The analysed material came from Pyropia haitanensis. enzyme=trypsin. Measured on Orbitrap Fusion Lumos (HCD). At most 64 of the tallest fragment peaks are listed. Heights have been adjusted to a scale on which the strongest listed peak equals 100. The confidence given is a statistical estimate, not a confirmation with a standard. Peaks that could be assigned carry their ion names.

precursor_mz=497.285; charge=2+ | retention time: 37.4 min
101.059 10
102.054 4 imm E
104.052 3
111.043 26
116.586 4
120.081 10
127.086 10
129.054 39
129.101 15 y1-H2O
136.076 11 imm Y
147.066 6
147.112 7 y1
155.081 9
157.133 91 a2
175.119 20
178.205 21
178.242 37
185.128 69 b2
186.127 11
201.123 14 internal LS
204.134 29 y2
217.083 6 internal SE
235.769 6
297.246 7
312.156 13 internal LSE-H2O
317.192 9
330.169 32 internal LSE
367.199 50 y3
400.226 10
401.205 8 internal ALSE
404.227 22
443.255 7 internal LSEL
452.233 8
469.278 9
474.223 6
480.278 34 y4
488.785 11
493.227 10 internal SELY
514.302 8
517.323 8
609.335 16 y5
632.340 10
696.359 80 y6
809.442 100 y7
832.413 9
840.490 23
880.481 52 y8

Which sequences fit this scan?
LALSELYGK - almost certain

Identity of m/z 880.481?
The annotation at m/z 880.481 is y8, which stands for the last 8 residues (ALSELYGK), charge 1+.

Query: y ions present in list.
y1, y2, y3, y4, y5, y6, y7 and y8.

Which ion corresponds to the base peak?
At m/z 809.442: y7, corresponding to the last 7 residues (LSELYGK), charge 1+.

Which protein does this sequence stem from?
Phycobiliprotein ApcE (apcE, Q1XDM4, Pyropia yezoensis), residues 772 to 780; the same sequence is also encoded elsewhere (other genes: 1).